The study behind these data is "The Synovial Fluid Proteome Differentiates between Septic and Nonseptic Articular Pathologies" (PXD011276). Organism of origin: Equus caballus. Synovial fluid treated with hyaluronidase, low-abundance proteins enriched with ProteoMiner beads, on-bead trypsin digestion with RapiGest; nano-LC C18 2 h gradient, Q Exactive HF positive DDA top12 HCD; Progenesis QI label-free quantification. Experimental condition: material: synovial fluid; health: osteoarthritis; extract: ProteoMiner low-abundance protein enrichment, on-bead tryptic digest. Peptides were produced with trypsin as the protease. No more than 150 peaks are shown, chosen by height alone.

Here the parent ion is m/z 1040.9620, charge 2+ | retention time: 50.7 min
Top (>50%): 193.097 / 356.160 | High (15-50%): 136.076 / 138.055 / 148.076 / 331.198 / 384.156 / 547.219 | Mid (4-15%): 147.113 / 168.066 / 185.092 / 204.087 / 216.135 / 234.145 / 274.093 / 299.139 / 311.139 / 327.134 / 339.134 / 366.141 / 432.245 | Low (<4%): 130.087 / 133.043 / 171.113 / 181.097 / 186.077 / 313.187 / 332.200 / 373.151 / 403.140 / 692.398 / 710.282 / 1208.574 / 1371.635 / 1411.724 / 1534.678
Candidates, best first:
* [Carbamidomethyl]-YYYYYC[Carbamidomethyl]NQNFLTPSK	70%
Matched peaks:
| m/z | ion |
|---|---|
| 147.113 | y(1) |
| 234.145 | y(2) |
| 331.198 | y(3) |
| 432.245 | y(4) |
| 692.398 | y(6) |
| 1208.574 | y(10) |
| 1371.635 | y(11) |
| 384.156 | b(2) |
| 547.219 | b(3) |
| 710.282 | b(4) |
| 130.087 | y(1)-NH3 |
| 216.135 | y(2)-H2O |
| 313.187 | y(3)-H2O |
| 366.141 | b(2)-H2O |
| 193.097 | a(1) |
| 356.160 | a(2) |
| 185.092 | internal-PS |
| 299.139 | internal-YY-CO |
| 327.134 | internal-YY |
| 403.140 | internal-C[Carbamidomethyl]NQ |
| 133.043 | immonium C(cam) |
| 136.076 | immonium Y |
| 332.200 | y(3) 13C |